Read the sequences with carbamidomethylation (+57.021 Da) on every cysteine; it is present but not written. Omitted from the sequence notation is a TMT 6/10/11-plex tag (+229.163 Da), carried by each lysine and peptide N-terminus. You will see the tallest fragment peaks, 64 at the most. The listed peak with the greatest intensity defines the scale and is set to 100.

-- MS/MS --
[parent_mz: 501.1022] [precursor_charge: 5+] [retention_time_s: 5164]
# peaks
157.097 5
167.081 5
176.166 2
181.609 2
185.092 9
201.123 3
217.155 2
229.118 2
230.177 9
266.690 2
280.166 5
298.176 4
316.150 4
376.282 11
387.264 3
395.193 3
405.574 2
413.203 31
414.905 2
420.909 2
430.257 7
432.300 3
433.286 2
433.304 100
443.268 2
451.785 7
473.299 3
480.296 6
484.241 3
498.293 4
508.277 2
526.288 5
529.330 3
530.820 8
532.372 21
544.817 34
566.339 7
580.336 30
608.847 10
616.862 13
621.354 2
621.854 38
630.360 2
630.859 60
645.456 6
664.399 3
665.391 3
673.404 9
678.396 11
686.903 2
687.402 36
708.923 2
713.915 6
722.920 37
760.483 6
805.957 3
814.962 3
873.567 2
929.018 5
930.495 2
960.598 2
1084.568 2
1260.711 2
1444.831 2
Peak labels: [(376.282, "y1 +K"), (433.304, "y2 +G"), (217.155, "y2++"), (532.372, "y3 +V"), (266.690, "y3++"), (645.456, "y4 +L"), (760.483, "y5 +D"), (873.567, "y6 +L"), (960.598, "y7 +S"), (529.330, "y8++ +P"), (387.264, "b2++ +WK"), (451.785, "b3++ +E"), (480.296, "b4++ +G"), (544.817, "b5++ +E"), (580.336, "b6++ +A"), (1260.711, "b7 +T"), (630.859, "b7++"), (687.402, "b8++ +L"), (1444.831, "b9 +A"), (722.920, "b9++"), (814.962, "b11++ +PS"), (929.018, "b13++ +LD"), (443.268, "b3-NH3++"), (621.854, "b7-H2O++"), (678.396, "b8-H2O++"), (713.915, "b9-H2O++"), (805.957, "b11-H2O++"), (157.097, "internal-VG"), (167.081, "internal-PS-H2O"), (185.092, "internal-PS"), (201.123, "internal-SL"), (229.118, "internal-LD")]
Plausible peptides:
1. WKEGEATLAPSLDLVGK (firm, 99%)
Modified residues: only the fixed ones | Formula: C106[13C]12H192N23[15N]3O32 | Share of listed intensity explained: 75% | Cleavages seen: 15 of 16 | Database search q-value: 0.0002 | Protein: Alkyl hydroperoxide reductase C (ahpC, P0AE10) | Position in protein: 170-186 | Species: Escherichia coli | Neutral mass: 2500.475 Da

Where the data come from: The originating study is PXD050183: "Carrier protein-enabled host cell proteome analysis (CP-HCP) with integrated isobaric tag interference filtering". Sample: Escherichia coli. Experimental condition: strain: DH5-alpha; material: cell lysate digest; medium: LB broth. Protease: trypsin. How were the spectra acquired? On Orbitrap Fusion, using HCD.